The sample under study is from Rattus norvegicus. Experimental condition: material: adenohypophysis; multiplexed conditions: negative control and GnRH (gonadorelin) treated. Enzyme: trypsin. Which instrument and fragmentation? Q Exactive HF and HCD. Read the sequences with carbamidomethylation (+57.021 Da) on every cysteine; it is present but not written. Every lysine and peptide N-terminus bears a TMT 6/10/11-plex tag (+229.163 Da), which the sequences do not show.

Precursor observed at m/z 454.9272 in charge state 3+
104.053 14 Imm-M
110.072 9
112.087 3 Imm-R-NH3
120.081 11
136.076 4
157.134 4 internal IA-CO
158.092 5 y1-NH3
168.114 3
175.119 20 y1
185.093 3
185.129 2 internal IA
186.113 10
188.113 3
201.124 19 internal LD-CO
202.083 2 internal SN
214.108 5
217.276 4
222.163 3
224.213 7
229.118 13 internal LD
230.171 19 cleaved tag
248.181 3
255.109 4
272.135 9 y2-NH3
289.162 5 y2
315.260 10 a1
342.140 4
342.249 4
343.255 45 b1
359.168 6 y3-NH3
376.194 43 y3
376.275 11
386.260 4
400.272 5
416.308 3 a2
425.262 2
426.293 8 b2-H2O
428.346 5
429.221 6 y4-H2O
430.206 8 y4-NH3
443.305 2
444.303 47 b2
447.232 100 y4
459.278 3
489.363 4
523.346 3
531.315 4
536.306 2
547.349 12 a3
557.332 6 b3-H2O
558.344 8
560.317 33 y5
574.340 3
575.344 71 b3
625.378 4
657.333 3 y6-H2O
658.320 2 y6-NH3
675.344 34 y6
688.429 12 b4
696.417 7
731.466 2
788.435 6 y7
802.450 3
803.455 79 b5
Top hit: LTMLDIASNR
Confidence: 99%
Alternatives: none found
Modified residues: only the fixed ones; Formula: C55[13C]4H104N15[15N]O18S; Monoisotopic mass: 1361.7540 Da; Precursor error: +4.2 ppm; Matched intensity: 81%; Bonds covered: 9 of 9; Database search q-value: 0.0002; Observed mass: 1361.760 Da